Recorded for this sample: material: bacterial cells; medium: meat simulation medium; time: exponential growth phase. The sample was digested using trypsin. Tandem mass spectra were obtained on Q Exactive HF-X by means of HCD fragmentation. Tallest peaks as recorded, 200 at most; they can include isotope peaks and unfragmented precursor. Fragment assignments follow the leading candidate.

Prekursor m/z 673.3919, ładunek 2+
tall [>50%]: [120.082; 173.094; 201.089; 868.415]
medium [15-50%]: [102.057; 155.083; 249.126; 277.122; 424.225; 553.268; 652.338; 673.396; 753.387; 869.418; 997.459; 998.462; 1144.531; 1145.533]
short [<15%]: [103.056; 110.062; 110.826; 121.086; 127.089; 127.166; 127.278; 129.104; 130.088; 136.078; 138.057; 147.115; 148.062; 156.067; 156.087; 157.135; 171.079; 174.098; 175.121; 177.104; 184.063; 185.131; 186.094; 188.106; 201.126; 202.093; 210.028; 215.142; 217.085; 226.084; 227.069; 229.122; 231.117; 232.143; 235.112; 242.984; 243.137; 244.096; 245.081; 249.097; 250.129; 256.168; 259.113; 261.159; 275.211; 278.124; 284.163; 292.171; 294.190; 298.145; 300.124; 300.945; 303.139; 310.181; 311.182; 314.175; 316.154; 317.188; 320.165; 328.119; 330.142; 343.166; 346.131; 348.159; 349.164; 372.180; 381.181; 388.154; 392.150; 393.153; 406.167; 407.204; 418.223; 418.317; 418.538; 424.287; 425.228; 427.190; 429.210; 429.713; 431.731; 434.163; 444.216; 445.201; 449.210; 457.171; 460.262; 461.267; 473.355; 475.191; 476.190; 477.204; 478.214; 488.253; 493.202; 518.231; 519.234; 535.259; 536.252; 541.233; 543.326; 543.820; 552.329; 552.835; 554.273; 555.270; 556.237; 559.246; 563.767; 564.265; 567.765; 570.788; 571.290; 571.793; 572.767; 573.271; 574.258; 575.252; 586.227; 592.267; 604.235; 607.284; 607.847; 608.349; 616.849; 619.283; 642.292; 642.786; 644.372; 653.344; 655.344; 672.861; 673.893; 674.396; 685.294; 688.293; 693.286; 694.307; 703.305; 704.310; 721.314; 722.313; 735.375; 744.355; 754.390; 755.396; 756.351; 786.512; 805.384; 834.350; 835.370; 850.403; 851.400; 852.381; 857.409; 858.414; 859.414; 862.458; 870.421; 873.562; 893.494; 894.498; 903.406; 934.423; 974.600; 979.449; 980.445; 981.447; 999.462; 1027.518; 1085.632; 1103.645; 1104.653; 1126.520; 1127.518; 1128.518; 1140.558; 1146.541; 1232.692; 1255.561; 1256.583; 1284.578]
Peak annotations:
147.115	y(1) +K
275.211	y(2) +K
473.355	y(4) +VV
786.512	y(7) +LAE
974.600	y(9) +TS
1103.645	y(10) +E
552.329	y(10)²⁺
1232.692	y(11) +E
616.849	y(11)²⁺
243.137	b(2) +IE
372.180	b(3) +E
129.104	y(1)-H2O
130.088	y(1)-NH3
1085.632	y(10)-H2O
543.326	y(10)-H2O²⁺
607.847	y(11)-H2O²⁺
655.344	b(6)-H2O
215.142	a(2)
673.396	p²⁺
102.057	imm. E
552.835	y(10)²⁺ 13C
608.349	y(11)-H2O²⁺ 13C
673.893	p²⁺ 13C
674.396	p²⁺ 13C2
1104.653	y(10) 13C
Rank 1: IEETSLAEVVKK (highly likely, 90%)
PTMs: none | Molecular formula: C59H104N14O21 | Precursor mass error: +14.3 ppm | Protein match: Primosomal protein DnaI (dnaI, A0AB35FY31) | Organism: Leuconostoc gelidum | Measured neutral mass: 1344.769 Da
Probably co-isolated: AEFEDTVENYK [z=2] - b(2) 201.089, y(2) 310.181, b(3) 348.159, y(3) 424.225, b(4) 477.204, y(4) 553.268, y(5) 652.338, b(6) 693.286, y(6) 753.387, y(7) 868.415, y(8) 997.459, y(9) 1144.531